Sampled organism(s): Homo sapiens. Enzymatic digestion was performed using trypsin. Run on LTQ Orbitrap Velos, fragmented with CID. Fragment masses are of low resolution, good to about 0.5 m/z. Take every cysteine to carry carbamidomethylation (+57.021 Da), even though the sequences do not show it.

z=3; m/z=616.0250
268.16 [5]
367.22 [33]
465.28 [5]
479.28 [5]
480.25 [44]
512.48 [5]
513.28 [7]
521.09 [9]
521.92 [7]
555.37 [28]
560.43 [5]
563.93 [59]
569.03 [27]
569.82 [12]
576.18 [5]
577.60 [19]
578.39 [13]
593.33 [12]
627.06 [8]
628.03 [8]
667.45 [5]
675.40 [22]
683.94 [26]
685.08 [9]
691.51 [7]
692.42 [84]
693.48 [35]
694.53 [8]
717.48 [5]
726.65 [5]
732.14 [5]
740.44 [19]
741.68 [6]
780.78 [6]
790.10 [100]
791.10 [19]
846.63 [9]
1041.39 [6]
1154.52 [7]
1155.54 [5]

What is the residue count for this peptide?
It contains 17 residues.

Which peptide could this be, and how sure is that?
GPLPLR[Label:13C(6)]DDNGIVLLGER[Label:13C(6)] (0.99)

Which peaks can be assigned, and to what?
367.22 y_3
480.25 y_4
593.33 y_5
692.42 y_6
790.10 y_14++
846.63 y_15++
268.16 b_3
1041.39 b_10
1154.52 b_11
577.60 b_11++
683.94 b_13++
740.44 b_14++
512.48 b_10-H2O++
569.03 b_11-H2O++
521.09 b_10++ or y_14-H2O+++
693.48 y_6 isotope
1155.54 b_11 isotope